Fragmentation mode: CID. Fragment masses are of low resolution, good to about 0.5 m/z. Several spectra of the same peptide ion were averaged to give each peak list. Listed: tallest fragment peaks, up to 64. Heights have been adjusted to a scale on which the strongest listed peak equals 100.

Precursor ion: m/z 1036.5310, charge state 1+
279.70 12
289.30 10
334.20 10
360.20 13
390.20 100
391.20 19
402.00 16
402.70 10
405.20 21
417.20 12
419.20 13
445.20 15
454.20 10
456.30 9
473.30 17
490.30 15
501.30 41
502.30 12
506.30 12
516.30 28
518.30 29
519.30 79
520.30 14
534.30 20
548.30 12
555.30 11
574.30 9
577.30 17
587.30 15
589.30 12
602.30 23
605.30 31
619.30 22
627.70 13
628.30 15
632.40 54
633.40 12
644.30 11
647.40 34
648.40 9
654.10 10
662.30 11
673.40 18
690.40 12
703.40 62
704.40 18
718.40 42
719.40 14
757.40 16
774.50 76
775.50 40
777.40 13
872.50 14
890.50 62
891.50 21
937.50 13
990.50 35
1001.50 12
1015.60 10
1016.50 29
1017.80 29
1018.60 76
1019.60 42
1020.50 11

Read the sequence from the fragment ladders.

In neutral form, the 1+ precursor at m/z 1036.5310 has a mass of 1035.524 Da.

y series, C-terminal residue first, counted from water plus a proton (19.018):
y ion 390.20: +371.18 = an unresolved gap
y ion 519.30: +129.10 = E
y ion 632.40: +113.10 = L/I
y ion 703.40: +71.00 = A
y ion 774.50: +71.10 = A
y ion 937.50: +163.00 = Y
Remainder from the last y ion to MH+: 99.03 = V

The b-ion series, read from the N-terminus, with a start of 1.007 (one proton):
b ion 334.20: +333.19 = a gap consistent with F + W, or M(+15.99) + W
b ion 405.20: +71.00 = A
b ion 518.30: +113.10 = L/I
b ion 647.40: +129.10 = E
b ion 718.40: +71.00 = A
b ion 890.50: +172.10 = a gap consistent with A + T, or D + G
MH+ less water exceeds the last b ion by 128.02, corresponding to K/Q

Together the steps give VYAALEA<172.10>(K/Q), with each open stretch written as its mass. Any L could be I.

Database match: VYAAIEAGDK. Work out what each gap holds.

172.10 = GD (calculated 172.048)
Calculated mass 1035.524 Da; observed 1035.524 Da.

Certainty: almost certain, 99%
Fragment ions: 390.20 (y4), 519.30 (y5), 632.40 (y6), 703.40 (y7), 774.50 (y8), 937.50 (y9), 334.20 (b3), 405.20 (b4), 518.30 (b5), 647.40 (b6), 718.40 (b7), 890.50 (b9), 757.40 (b8-H2O), 872.50 (b9-H2O), 690.40 (a7), 501.30 (y5-H2O or b5-NH3), 1018.60 (precursor-H2O), 391.20 (y4 isotope), 520.30 (y5 isotope), 633.40 (y6 isotope), 648.40 (b6 isotope), 704.40 (y7 isotope), 719.40 (b7 isotope), 891.50 (b9 isotope)